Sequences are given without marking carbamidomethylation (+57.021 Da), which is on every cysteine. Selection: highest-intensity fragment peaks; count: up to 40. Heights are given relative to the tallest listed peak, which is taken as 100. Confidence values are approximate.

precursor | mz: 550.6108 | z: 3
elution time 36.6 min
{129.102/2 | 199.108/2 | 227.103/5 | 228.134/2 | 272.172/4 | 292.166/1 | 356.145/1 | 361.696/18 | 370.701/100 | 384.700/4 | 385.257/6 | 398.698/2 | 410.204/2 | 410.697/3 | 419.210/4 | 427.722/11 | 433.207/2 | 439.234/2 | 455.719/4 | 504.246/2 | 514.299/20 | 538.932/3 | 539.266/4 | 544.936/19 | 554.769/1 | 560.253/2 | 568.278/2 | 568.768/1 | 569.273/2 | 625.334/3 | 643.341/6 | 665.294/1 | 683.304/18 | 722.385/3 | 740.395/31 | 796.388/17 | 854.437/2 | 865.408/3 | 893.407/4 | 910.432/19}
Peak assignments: y2 = 272.172 | y3 = 385.257 | y4 = 514.299 | y5 = 643.341 | y6 = 740.395 | y6++ = 370.701 | y7 = 854.437 | y7++ = 427.722 | b2 = 292.166 | b3 = 439.234 | b4 = 568.278 | b5 = 683.304 | b6 = 796.388 | b6++ = 398.698 | b7 = 910.432 | b7++ = 455.719 | b8++ = 504.246 | b9++ = 568.768 | y5-H2O = 625.334 | y6-H2O = 722.385 | y6-H2O++ = 361.696 | y7-NH3++ = 419.210 | b5-H2O = 665.294 | b7-NH3 = 893.407 | b9-NH3++ = 560.253 | precursor-NH3+++ = 544.936 | PE-CO internal = 199.108 | PE internal = 227.103 | IN internal = 228.134 | PEE internal = 356.145 | b9++ M+1 = 569.273
Top candidate: KYFEDINPEELPR
Probability correct: 99%
Elemental formula: C75H112N18O24 | Calculated monoisotopic mass: 1648.8097 Da | Bonds covered: 10 of 12

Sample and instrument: Conditions of this sample: run type: standard. Peptide fragmentation: HCD. No biological sample was used; the peptides were synthesised.